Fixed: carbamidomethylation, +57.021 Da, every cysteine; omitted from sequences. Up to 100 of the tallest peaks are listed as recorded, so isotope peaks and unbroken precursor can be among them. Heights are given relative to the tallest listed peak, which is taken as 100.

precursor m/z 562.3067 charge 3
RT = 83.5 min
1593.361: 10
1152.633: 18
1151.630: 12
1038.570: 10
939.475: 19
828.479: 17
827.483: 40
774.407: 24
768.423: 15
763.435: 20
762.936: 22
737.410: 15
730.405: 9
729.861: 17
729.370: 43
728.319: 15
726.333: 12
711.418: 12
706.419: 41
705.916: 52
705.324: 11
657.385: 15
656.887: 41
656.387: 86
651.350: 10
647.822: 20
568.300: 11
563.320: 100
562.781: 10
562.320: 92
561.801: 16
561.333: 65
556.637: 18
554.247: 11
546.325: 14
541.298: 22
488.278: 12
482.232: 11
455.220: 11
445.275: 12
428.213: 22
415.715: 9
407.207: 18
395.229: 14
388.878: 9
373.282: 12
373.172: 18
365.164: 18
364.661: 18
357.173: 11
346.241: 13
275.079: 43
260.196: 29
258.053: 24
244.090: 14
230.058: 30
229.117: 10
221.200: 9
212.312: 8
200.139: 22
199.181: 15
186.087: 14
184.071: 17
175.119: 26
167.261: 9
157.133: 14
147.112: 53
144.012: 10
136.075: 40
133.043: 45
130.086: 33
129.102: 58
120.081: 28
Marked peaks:
y1: 147.112
y2: 260.196
y3: 373.282
y7: 827.483
y11++: 656.387
y12++: 705.916
y13++: 762.936
b2: 275.079
b6++: 373.172
y1-H2O: 129.102
y1-NH3: 130.086
b2-NH3: 258.053
b6-NH3++: 364.661
a1: 133.043
int(VE): 229.117
y11++ isotope: 656.887
y11++ 2nd isotope: 657.385
y12++ isotope: 706.419
y13++ isotope: 763.435
y7 isotope: 828.479
ID: CNVTNRLPVEELIK, 0.99
Formula: C72H125N21O23S
Error: +0.3 ppm
Cleavages seen: 8 of 13
From protein: NAD(FAD) dehydrogenase (BATR1942_12820, A0ABM5M085)
Probable co-eluting peptide: LANEILDAANNTGAAVK (3+), giving b4 428.213, y5 445.275, b5 541.298, y6 546.325, y8 774.407

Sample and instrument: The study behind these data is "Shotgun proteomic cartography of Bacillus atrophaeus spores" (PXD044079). The sample is from Bacillus atrophaeus ATCC 9372. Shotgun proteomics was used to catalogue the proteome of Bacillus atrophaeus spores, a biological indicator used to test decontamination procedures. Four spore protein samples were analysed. The sample: strain: ATCC 9372; material: spores; extract: SDS-PAGE single band, trypsin digest. The proteins had been digested by trypsin. Recorded on Q Exactive HF.